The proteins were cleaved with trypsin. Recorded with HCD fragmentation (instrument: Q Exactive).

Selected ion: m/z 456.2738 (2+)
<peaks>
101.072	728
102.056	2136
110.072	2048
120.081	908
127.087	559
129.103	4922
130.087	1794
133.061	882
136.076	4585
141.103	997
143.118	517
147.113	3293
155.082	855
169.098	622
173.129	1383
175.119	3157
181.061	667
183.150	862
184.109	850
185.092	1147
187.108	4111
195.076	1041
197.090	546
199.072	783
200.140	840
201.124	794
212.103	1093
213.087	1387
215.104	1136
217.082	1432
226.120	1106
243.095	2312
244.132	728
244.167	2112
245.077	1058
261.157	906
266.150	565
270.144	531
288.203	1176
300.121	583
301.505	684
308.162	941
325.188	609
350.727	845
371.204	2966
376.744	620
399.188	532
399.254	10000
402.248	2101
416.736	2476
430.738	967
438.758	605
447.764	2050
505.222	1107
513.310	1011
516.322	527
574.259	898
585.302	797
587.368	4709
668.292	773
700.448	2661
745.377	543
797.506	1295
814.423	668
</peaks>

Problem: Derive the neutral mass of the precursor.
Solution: Take the m/z, subtract 1.00728, multiply what remains by 2, and you get 910.533 Da.

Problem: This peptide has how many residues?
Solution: Length: 7 residues.

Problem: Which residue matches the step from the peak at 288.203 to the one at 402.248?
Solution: The residue matching the gap of 114.045 is asparagine (N), residue mass 114.043.

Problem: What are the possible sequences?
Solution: {"NPLK(+57.02)NLR": 0.90}

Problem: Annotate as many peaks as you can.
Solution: {"175.119": "y_1", "184.109": "a_2", "195.076": "b_2-NH3", "212.103": "b_2", "288.203": "y_2", "308.162": "b_3-NH3", "325.188": "b_3", "350.727": "y_5^2", "399.254": "y_6^2", "402.248": "y_3", "447.764": "precursor-NH3^2", "587.368": "y_4", "700.448": "y_5", "797.506": "y_6"}

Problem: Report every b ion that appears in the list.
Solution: b2 and b3.

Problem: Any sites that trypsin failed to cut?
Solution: Missed sites: 0.

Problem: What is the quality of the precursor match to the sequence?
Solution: theoretical_mz=456.2747; error=-2.0 ppm.